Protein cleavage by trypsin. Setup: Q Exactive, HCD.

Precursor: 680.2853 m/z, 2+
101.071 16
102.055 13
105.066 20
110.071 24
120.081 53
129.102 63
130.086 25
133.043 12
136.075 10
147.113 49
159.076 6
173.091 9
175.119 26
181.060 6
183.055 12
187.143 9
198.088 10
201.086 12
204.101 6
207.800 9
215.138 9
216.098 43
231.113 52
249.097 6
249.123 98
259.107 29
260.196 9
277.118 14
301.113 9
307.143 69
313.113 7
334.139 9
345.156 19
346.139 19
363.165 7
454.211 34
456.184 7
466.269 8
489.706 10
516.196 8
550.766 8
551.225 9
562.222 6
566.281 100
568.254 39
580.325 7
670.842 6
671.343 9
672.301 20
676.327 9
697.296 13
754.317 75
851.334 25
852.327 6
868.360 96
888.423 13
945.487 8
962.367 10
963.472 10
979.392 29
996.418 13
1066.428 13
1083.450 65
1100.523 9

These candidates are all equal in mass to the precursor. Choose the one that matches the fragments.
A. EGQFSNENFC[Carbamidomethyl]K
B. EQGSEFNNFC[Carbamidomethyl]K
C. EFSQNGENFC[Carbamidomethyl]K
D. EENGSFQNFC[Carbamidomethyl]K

C; EFSQNGENFC[Carbamidomethyl]K.

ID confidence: 99%
Marked peaks:
101.071 Q immonium
102.055 a1
120.081 F immonium
129.102 y1-H2O
130.086 y1-NH3
133.043 C(cam) immonium
147.113 y1
198.088 int SQ-H2O
216.098 int SQ
249.123 a2
259.107 b2-H2O
277.118 b2
301.113 int NGE
307.143 y2
345.156 int FSQ-H2O
346.139 b3-H2O
363.165 int FSQ
454.211 y3
489.706 y8-H2O^2+
551.225 y4-NH3
568.254 y4
697.296 y5
754.317 y6
851.334 y7-NH3
868.360 y7
979.392 y8-NH3
996.418 y8
1066.428 y9-NH3
1083.450 y9